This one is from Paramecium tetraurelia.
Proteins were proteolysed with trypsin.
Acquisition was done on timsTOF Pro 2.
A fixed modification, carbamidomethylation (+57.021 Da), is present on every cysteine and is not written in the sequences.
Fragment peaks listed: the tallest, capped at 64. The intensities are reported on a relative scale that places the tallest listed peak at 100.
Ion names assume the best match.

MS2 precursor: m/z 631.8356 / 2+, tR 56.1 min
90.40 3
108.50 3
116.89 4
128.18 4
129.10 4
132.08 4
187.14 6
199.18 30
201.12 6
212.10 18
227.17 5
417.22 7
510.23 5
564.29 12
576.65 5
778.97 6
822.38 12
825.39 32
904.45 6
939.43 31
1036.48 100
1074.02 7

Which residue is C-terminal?
That is arginine (R).

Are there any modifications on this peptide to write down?
No, none.

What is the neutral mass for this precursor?
Taking the proton mass 1.00728 off the m/z and then multiplying by 2 gives 1261.657 Da.

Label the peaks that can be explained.
417.22 -> y3 +NQR; 564.29 -> y4 +F; 825.39 -> y6 +NF; 939.43 -> y7 +N; 1036.48 -> y8 +P; 227.17 -> b2 +LI; 510.23 -> y8-17^2; 199.18 -> a2; 212.10 -> internal PN

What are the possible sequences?
LIPNNFFNQR, 99%

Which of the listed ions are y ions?
y3, y4, y6, y7 and y8.